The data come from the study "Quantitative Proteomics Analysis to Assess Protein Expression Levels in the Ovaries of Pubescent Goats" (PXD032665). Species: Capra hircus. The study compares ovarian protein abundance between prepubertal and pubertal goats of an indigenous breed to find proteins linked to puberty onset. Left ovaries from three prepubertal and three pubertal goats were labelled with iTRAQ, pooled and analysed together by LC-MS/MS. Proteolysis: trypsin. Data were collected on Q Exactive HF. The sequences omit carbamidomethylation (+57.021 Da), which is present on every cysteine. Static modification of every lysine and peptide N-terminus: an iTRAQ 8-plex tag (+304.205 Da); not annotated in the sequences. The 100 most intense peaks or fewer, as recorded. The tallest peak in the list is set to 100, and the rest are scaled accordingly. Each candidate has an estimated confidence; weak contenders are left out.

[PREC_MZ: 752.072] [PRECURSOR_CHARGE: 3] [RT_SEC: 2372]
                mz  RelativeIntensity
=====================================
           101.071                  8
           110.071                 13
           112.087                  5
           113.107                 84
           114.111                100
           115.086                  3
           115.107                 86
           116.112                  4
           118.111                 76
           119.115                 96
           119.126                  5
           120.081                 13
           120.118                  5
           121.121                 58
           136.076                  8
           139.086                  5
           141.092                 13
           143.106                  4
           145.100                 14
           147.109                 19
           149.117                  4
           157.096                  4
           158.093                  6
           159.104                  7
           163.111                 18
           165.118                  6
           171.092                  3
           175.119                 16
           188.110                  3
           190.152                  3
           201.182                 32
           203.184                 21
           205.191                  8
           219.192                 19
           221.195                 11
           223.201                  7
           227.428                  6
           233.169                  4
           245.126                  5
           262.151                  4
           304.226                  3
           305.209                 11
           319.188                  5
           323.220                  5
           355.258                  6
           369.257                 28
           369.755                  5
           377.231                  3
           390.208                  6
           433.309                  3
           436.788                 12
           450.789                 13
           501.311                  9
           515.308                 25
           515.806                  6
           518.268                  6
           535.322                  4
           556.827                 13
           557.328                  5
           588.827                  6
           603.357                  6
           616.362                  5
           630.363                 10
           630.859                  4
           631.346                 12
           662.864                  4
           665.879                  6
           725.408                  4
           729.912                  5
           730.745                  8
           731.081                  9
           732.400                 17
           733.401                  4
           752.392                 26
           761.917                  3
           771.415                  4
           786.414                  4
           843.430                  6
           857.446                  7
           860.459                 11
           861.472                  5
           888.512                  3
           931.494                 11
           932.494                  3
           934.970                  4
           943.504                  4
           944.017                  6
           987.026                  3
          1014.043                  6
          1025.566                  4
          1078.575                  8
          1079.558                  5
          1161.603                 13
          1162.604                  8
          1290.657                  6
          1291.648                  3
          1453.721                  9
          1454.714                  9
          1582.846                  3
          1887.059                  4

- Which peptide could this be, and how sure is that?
  - KYEM(ox)FAQTLQQSR (prob. 0.99)

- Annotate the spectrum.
  175.12	y1
262.15	y2
390.21	y3
518.27	y4
631.35	y5
732.40	y6
860.46	y7
931.49	y8
1078.58	y9
369.26	b1^2
450.79	b2^2
515.31	b3^2
588.83	b4^2
761.92	b7^2
158.09	y1-NH3
245.13	y2-NH3
843.43	y7-NH3
1161.60	y10-CH4SO
730.75	precursor-CH4SO^3
101.07	Imm-Q
112.09	Imm-R-NH3
136.08	Imm-Y
113.11	reporter ion
114.11	reporter ion
115.11	reporter ion
116.11	reporter ion
118.11	reporter ion
119.12	reporter ion
120.12	reporter ion
121.12	reporter ion
369.76	b1^2 13C
515.81	b3^2 13C
731.08	precursor-CH4SO^3 13C
733.40	y6 13C
932.49	y8 13C
1162.60	y10-CH4SO 13C

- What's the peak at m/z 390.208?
  At m/z 390.208: y3, corresponding to the last 3 residues (QSR), charge 1+.

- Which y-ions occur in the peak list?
  y1, y2, y3, y4, y5, y6, y7, y8 and y9.

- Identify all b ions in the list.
  b1, b2, b3, b4 and b7.

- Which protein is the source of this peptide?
  Transitional endoplasmic reticulum ATPase (A0A8C2QVM3), residues 1339 to 1351 (shared; other genes: 6).